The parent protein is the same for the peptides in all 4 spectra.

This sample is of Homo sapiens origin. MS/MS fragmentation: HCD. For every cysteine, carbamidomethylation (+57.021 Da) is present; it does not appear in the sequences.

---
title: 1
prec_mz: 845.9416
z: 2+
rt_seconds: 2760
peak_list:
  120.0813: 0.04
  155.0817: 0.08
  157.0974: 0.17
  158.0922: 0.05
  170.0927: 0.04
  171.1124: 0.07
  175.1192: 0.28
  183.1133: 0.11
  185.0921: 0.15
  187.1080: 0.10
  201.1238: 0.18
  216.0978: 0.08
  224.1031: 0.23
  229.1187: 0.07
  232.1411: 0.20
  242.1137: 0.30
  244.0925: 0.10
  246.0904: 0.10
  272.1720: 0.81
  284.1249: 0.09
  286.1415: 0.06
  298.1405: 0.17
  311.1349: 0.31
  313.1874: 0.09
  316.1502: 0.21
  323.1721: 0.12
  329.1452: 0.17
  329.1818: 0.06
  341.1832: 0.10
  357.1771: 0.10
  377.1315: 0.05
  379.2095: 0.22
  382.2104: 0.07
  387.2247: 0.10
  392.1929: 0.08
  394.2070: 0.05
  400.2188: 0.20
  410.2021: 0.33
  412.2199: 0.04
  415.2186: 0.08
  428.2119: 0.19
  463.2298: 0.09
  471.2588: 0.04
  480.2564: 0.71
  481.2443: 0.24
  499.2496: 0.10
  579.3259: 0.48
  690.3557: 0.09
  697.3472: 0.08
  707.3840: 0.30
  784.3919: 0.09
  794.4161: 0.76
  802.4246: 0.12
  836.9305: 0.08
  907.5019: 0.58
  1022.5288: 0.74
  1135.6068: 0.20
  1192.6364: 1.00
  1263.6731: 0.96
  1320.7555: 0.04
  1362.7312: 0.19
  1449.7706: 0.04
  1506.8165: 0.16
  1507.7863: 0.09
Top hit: SPGSVAGLDLSQVTFGR - very strong, 99%
Identified fragments: y1 +R 175.1192 | y2 +G 232.1411 | y3 +F 379.2095 | y4 +T 480.2564 | y5 +V 579.3259 | y6 +Q 707.3840 | y7 +S 794.4161 | y8 +L 907.5019 | y9 +D 1022.5288 | y10 +L 1135.6068 | y11 +G 1192.6364 | y12 +A 1263.6731 | y13 +V 1362.7312 | y14 +S 1449.7706 | y16++ +PG 802.4246 | b2 +SP 185.0921 | b3 +G 242.1137 | b4 +S 329.1452 | b5 +V 428.2119 | b6 +A 499.2496 | b9 +GLD 784.3919 | y1-NH3 158.0922 | y4-NH3 463.2298 | y6-NH3 690.3557 | b3-H2O 224.1031 | b4-H2O 311.1349 | b5-H2O 410.2021 | b6-H2O 481.2443 | a2 157.0974 | a5 400.2188 | a6 471.2588 | precursor-H2O++ 836.9305 | PG internal 155.0817 | VA internal 171.1124 | LS-H2O internal 183.1133 | SV internal 187.1080 | LS internal 201.1238 | SQ internal 216.0978 | LD internal 229.1187 | GLD internal 286.1415 | DLS-H2O internal 298.1405 | DLS internal 316.1502 | LSQ internal 329.1818 | PGSV internal 341.1832 | AGLD internal 357.1771 | PGSVA internal 412.2199 | imm. F 120.0813

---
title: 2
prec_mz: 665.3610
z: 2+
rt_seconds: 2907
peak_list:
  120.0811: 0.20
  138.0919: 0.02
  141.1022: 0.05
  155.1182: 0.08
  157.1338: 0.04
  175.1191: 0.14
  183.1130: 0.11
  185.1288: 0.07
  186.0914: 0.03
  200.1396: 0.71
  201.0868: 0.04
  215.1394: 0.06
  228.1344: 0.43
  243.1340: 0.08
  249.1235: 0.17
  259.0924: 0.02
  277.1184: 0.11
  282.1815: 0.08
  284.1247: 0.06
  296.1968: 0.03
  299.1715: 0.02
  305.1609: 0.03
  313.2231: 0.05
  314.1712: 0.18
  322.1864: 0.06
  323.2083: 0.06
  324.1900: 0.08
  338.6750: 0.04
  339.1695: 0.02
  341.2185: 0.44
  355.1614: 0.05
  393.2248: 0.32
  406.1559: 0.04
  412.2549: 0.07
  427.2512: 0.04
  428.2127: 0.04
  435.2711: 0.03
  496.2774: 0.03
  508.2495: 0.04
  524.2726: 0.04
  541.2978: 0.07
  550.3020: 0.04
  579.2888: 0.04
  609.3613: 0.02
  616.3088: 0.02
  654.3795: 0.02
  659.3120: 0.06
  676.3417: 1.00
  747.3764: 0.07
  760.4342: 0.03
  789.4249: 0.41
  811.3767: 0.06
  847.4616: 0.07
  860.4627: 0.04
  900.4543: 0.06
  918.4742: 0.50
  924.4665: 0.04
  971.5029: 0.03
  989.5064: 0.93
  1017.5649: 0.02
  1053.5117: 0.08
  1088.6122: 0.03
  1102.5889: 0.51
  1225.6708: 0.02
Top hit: NLLAELPADAFR - very strong, 99%
Identified fragments: y1 +R 175.1191 | y2 +F 322.1864 | y3 +A 393.2248 | y4 +D 508.2495 | y5 +A 579.2888 | y6 +P 676.3417 | y6++ 338.6750 | y7 +L 789.4249 | y8 +E 918.4742 | y9 +A 989.5064 | y10 +L 1102.5889 | b2 +NL 228.1344 | b3 +L 341.2185 | b4 +A 412.2549 | b5 +E 541.2978 | b6 +L 654.3795 | y2-NH3 305.1609 | y6-NH3 659.3120 | y8-H2O 900.4543 | y9-H2O 971.5029 | b3-H2O 323.2083 | b3-NH3 324.1900 | b5-NH3 524.2726 | a2 200.1396 | a3 313.2231 | LA-CO internal 157.1338 | LA internal 185.1288 | AE internal 201.0868 | EL-CO internal 215.1394 | EL internal 243.1340 | LPA internal 282.1815 | PAD internal 284.1247 | LAE internal 314.1712 | PADA internal 355.1614 | imm. F 120.0811

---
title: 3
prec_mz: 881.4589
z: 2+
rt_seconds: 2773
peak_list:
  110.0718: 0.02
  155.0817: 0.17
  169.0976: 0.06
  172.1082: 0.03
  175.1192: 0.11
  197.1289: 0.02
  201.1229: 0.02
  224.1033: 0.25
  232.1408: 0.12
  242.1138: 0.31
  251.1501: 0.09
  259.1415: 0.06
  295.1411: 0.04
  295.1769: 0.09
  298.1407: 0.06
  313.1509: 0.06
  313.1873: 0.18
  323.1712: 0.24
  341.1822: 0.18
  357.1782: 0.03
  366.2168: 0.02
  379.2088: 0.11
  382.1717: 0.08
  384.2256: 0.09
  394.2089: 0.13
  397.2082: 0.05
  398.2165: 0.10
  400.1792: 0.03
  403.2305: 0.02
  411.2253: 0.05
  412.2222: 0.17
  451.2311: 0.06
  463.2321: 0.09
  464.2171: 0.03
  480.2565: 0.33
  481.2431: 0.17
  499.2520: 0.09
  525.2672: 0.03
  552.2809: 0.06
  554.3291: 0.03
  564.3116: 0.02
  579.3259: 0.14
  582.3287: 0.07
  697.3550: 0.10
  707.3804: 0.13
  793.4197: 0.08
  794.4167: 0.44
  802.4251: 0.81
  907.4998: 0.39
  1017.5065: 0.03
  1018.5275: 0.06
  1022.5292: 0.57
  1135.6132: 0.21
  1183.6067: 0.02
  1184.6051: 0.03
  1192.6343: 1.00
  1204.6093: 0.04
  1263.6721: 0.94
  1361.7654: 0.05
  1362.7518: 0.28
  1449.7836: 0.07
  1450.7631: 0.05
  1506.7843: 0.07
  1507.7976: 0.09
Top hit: ASPGSVAGLDLSQVTFGR - very strong, 99%
Identified fragments: y1 +R 175.1192 | y2 +G 232.1408 | y3 +F 379.2088 | y4 +T 480.2565 | y5 +V 579.3259 | y6 +Q 707.3804 | y7 +S 794.4167 | y8 +L 907.4998 | y9 +D 1022.5292 | y10 +L 1135.6132 | y11 +G 1192.6343 | y12 +A 1263.6721 | y13 +V 1362.7518 | y14 +S 1449.7836 | y15 +G 1506.7843 | y16++ +P 802.4251 | b4 313.1509 | b5 +S 400.1792 | b6 +V 499.2520 | b13 1183.6067 | y4-NH3 463.2321 | y16-H2O++ 793.4197 | b4-H2O 295.1411 | b5-H2O 382.1717 | b6-H2O 481.2431 | b7-H2O 552.2809 | PG internal 155.0817 | LS internal 201.1229 | SPG-H2O internal 224.1033 | SPG internal 242.1138 | PGSV internal 341.1822 | AGLD internal 357.1782 | PGSVA internal 412.2222 | b13 M+1 1184.6051 | y15 M+1 1507.7976

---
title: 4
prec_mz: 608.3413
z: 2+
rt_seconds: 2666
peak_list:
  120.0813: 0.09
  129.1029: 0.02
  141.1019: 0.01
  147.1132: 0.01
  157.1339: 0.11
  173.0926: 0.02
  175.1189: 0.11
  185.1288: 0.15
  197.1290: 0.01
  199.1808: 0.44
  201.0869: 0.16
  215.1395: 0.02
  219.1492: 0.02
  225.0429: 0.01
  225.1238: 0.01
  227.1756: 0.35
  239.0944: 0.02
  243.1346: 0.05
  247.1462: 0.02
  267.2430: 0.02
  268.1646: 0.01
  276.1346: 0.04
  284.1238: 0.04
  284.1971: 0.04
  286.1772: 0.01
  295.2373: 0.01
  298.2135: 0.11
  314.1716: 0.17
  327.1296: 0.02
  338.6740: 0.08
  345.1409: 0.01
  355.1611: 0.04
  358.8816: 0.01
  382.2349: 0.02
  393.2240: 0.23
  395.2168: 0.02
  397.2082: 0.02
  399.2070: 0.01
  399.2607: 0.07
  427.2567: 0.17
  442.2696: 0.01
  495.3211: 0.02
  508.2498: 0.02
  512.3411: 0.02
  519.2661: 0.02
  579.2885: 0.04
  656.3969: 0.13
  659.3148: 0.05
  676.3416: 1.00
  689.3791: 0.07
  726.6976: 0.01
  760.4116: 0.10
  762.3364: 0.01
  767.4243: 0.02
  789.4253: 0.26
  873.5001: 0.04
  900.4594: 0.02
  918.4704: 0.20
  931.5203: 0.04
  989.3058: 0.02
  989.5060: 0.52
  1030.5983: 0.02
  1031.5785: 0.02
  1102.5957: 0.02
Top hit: LLAELPADAFR - very strong, 99%
Identified fragments: y1 +R 175.1189 | y3 +AF 393.2240 | y4 +D 508.2498 | y5 +A 579.2885 | y6 +P 676.3416 | y6++ 338.6740 | y7 +L 789.4253 | y7++ 395.2168 | y8 +E 918.4704 | y9 +A 989.5060 | y10 +L 1102.5957 | b2 +LL 227.1756 | b3 +A 298.2135 | b4 +E 427.2567 | y6-NH3 659.3148 | y8-H2O 900.4594 | a2 199.1808 | a4 399.2607 | LA-CO internal 157.1339 | AE-CO internal 173.0926 | LA internal 185.1288 | AE internal 201.0869 | EL-CO internal 215.1395 | EL-H2O internal 225.1238 | EL internal 243.1346 | PAD internal 284.1238 | LAE internal 314.1716 | PADA internal 355.1611 | LPAD internal 397.2082 | imm. F 120.0813

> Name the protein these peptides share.
Nyctalopin (NYX, Q9GZU5).

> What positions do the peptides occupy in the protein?
NLLAELPADAFR (235-246), LLAELPADAFR (236-246), ASPGSVAGLDLSQVTFGR (358-375), SPGSVAGLDLSQVTFGR (359-375).

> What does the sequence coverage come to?
They account for 30 of the protein's 476 residues (6%).